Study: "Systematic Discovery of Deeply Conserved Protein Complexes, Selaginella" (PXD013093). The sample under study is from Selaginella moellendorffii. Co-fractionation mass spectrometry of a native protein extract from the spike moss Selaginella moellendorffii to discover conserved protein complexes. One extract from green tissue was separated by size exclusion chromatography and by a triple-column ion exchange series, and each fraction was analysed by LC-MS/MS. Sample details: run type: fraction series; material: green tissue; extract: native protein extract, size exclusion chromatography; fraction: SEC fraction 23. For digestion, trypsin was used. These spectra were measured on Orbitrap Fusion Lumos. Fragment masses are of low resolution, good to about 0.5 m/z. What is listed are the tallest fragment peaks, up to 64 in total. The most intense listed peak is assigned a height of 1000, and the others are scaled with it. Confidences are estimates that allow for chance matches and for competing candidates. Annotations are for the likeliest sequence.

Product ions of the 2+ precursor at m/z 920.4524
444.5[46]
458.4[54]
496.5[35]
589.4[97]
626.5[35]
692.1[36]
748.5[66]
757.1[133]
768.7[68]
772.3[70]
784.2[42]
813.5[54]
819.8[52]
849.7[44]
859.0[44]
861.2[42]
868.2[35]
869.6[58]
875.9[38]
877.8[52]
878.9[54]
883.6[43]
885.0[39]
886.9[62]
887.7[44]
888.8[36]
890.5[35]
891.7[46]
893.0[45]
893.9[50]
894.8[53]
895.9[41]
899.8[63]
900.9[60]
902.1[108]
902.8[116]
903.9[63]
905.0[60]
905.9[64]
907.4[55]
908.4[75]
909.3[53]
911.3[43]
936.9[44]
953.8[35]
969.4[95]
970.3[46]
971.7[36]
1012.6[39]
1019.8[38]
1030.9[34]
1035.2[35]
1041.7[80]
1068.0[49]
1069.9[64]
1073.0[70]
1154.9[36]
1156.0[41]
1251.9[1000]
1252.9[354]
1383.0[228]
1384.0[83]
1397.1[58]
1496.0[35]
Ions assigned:
| m/z | ion |
|---|---|
| 894.8 | y7 |
| 1041.7 | y8 +F |
| 1154.9 | y9 +I |
| 1251.9 | y10 +P |
| 1383.0 | y11 +M |
| 1496.0 | y12 +L |
| 458.4 | b5 |
| 589.4 | b6 +M |
| 1252.9 | y10 isotope |
| 1384.0 | y11 isotope |
Rank 1: AMAALMPIFQFYGHDK
Confidence: 99%
Chemical formula: C86H126N20O21S2 | Matched intensity: 41% | Backbone bonds with an ion: 6 of 15 | Measured neutral mass: 1838.890 Da